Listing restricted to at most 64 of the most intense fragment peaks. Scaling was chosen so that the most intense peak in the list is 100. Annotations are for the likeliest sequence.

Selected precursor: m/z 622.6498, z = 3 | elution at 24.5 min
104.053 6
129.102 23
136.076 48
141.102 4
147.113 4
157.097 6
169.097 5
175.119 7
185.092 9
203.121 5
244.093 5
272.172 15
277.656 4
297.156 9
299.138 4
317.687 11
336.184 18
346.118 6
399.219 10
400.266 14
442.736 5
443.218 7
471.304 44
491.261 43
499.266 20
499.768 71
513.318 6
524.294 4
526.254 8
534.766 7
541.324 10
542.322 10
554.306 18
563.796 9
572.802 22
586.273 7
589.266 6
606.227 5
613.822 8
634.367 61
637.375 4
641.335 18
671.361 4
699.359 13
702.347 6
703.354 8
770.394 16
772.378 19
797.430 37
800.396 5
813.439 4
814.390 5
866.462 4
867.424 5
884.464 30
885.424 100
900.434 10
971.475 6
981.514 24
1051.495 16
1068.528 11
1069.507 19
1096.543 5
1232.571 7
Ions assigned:
175.119: y1 +R
272.172: y2 +P
400.266: y3 +K
471.304: y4 +A
634.367: y5 +Y
317.687: y5++
797.430: y6 +Y
399.219: y6++
884.464: y7 +S
442.736: y7++
981.514: y8 +P
491.261: y8++
1096.543: y9 +D
244.093: b3 +AGD
586.273: b5 +RW
699.359: b6 +I
770.394: b7 +A
885.424: b8 +D
443.218: b8++
1069.507: b10 +PS
1232.571: b11 +Y
1051.495: b10-H2O
526.254: b10-H2O++
671.361: a6
157.097: PS-CO internal
185.092: PS internal
136.076: imm Y
Leading candidate: AGDRWIADPSYYAKPR [99%]
Modified residues: none | Elemental formula: C85H124N24O24 | Monoisotopic mass: 1864.9220 Da | Precursor mass error: +3.0 ppm | Explained intensity: 59% | Cleavages seen: 12 of 15 | Protein: beta-N-acetylhexosaminidase (Amuc_1924, B2UNM1) | Position in protein: 638-653 | Measured neutral mass: 1864.928 Da | Order not shown by the fragments: A1-D3, R4-W5
Probably co-isolated: VMNEAIAAPAQMSPNAPR, 3+, precursor 623.31. Ions: y5 554.306, y6 641.335, y7 772.378, b8 800.396, y8 900.434, y9 971.475, y10 1068.528

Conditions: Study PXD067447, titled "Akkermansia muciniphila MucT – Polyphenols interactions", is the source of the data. Species sampled: Akkermansia muciniphila ATCC BAA-835. The sample: strain: MucT (ATCC BAA-835); material: cells; medium: basal medium; treatment: vehicle control; time: 12 h. The sample was digested using trypsin. The spectra come from Orbitrap Exploris 480, and fragmentation was by HCD.